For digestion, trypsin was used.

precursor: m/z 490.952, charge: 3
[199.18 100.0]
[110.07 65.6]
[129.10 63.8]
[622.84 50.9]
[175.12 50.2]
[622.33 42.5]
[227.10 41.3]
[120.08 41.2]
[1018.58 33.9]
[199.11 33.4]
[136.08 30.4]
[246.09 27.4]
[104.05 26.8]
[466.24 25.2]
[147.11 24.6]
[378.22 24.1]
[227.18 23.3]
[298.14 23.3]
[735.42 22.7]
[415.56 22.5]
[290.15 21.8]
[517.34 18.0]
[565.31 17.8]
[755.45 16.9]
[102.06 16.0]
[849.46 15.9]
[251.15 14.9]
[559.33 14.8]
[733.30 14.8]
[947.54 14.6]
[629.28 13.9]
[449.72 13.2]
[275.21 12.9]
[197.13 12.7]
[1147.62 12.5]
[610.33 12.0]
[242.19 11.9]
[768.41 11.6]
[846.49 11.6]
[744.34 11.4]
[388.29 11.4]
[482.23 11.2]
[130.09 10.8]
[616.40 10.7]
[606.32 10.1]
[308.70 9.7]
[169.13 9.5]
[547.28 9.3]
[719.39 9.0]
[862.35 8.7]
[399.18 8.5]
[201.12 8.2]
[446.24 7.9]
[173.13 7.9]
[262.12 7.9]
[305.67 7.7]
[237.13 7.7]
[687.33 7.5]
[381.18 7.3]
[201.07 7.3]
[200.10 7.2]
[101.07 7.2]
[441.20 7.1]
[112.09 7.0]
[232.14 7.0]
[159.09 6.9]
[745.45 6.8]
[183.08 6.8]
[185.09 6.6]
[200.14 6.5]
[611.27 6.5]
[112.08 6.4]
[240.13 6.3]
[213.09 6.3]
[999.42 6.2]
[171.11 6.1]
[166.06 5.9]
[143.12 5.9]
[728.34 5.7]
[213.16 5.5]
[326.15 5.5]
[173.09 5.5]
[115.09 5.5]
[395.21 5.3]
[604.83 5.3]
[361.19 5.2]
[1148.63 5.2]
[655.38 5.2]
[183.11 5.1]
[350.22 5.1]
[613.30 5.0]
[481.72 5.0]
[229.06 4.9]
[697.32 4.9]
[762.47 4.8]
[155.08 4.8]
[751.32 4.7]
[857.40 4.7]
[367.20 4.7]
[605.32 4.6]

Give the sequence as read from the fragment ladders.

The uncharged mass of the precursor at m/z 490.952 (3+) is 1469.834 Da.

y ladder from the C-terminus, baseline water + proton = 19.018:
y1 147.11: +128.09 = K
y2 275.21: +128.10 = K
y3 388.29: +113.08 = L/I
y4 517.34: +129.05 = E
y5 616.40: +99.06 = V
y6 745.45: +129.05 = E
y7 846.49: +101.04 = T
y8 947.54: +101.05 = T
y9 1018.58: +71.04 = A
y10 1147.62: +129.04 = E
Spacing between the final y ion and MH+: 323.22 = a gap (residues unknown)

So far the sequence reads [323.22]EATTEVELKK, with masses in place of the unread parts. Leu and Ile weigh the same, so both are written L.

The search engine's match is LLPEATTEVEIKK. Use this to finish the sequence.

The gap of 323.22 is LLP, calculated 323.221.
The peptide's calculated mass is 1469.834 Da.

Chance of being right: 99%
Ion assignments:
- 102.06: imm. E
- 129.10: y1-H2O
- 130.09: y1-NH3
- 147.11: y1
- 199.18: a2
- 227.18: b2
- 275.21: y2
- 298.14: int PEA
- 308.70: y5²⁺
- 388.29: y3
- 415.56: y11³⁺
- 517.34: y4
- 565.31: y10-H2O²⁺
- 616.40: y5
- 622.84: y11²⁺
- 629.28: int PEATTE
- 745.45: y6
- 846.49: y7
- 947.54: y8
- 1018.58: y9
- 1147.62: y10
Apparently also in the isolation window: MNLGVGAYR [z=2] - y1 175.12, b2 246.09, y4 466.24, y6 622.33, y7 735.42, y8 849.46